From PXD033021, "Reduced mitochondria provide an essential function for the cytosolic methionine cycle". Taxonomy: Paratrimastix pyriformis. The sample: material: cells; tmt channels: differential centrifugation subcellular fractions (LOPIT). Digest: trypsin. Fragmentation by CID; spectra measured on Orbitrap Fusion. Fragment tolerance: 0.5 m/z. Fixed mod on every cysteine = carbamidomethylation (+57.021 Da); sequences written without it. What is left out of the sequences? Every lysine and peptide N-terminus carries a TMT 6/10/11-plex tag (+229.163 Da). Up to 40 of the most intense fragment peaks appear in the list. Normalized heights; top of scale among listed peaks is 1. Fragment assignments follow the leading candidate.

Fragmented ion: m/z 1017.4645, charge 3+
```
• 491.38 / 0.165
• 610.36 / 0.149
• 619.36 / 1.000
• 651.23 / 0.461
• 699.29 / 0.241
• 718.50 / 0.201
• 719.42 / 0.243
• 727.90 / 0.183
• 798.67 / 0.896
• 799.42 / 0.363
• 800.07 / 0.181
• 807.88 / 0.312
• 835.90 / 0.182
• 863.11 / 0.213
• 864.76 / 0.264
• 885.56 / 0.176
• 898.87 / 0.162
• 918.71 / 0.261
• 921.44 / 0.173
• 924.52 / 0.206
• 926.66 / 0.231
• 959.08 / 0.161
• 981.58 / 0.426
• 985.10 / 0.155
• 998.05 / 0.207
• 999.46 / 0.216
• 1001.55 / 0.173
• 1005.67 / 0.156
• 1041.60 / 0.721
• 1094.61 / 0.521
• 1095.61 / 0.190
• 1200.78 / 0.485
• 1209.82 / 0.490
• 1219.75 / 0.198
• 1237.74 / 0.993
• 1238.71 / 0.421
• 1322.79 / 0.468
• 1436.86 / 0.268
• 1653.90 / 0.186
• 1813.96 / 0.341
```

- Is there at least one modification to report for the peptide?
  No reportable modification.

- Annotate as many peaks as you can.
  491.38 -> y2 or a2; 619.36 -> y8^2+; 651.23 -> y3; 727.90 -> y10^2+; 798.67 -> y4; 807.88 -> y11^2+; 864.76 -> y12^2+; 921.44 -> y13^2+; 926.66 -> y5; 981.58 -> b6; 1005.67 -> b15^2+; 1041.60 -> y6; 1094.61 -> b7; 1095.61 -> b7 isotope; 1200.78 -> b18^2+; 1209.82 -> b8; 1219.75 -> y8-18; 1237.74 -> y8; 1238.71 -> y8 isotope; 1322.79 -> b9; 1436.86 -> b10; 1653.90 -> b12; 1813.96 -> b13

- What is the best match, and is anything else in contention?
  ECSLDFLDLNCGCPVDQFCDK
Match probability: 99%

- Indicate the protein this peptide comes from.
  tRNA-dihydrouridine(47) synthase [NAD(P)(+)] (PAPYR_9783, A0ABQ8UD54), residues 1543 to 1563.

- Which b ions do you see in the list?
  b6, b7, b8, b9, b10, b12, b13, b15 and b18.